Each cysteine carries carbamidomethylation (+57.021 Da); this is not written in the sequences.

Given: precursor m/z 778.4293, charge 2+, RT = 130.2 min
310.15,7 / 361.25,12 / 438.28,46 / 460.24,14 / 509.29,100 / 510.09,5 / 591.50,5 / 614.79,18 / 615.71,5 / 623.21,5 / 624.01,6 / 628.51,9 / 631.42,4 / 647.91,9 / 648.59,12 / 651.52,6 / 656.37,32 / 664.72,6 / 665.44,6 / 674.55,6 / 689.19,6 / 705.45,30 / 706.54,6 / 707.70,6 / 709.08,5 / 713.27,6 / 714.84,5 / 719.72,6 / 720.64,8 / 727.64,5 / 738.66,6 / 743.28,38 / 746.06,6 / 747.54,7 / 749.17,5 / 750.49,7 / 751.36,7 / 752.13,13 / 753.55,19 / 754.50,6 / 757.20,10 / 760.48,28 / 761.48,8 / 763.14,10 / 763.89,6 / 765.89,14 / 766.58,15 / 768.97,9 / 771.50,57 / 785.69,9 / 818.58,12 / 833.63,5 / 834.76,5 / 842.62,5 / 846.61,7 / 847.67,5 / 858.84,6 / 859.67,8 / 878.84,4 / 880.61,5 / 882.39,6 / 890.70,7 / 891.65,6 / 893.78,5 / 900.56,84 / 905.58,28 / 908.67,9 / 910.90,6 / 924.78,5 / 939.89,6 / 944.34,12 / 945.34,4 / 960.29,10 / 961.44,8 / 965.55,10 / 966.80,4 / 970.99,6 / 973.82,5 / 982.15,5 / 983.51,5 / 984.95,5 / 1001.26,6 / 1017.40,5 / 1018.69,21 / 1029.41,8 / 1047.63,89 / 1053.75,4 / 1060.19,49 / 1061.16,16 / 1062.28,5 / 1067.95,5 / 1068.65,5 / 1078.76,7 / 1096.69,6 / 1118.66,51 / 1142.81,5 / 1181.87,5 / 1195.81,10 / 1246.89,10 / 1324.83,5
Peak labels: 648.59 is y6 | 705.45 is y7 +G | 818.58 is y8 +L | 905.58 is y9 +S | 1018.69 is y10 +I | 651.52 is b5 | 908.67 is b8 +SLG | 965.55 is b9 +G | 631.42 is y6-NH3 | 833.63 is b7-H2O | 880.61 is a8 | 706.54 is y7 M+1
Suggested sequence: LNFYISLGGPVTFK [fairly high, 90%]
Mods: none
Mass error: -0.4 ppm
Explained intensity: 12%
Backbone bonds with an ion: 6 of 13
Protein match: TatD related DNase (NWMN_0454, A0A0H3KEI4)
Protein positions: 169-182
Protein's organism: Staphylococcus aureus
Residues the ladder does not order: L1-Y4, P10-K14

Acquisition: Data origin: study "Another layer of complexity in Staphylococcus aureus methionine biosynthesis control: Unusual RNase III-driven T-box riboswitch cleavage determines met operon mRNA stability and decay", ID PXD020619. organism=Staphylococcus aureus subsp. aureus str. Newman. For digestion, trypsin was used. Frag. method: CID. Fragment tolerance: 0.5 m/z.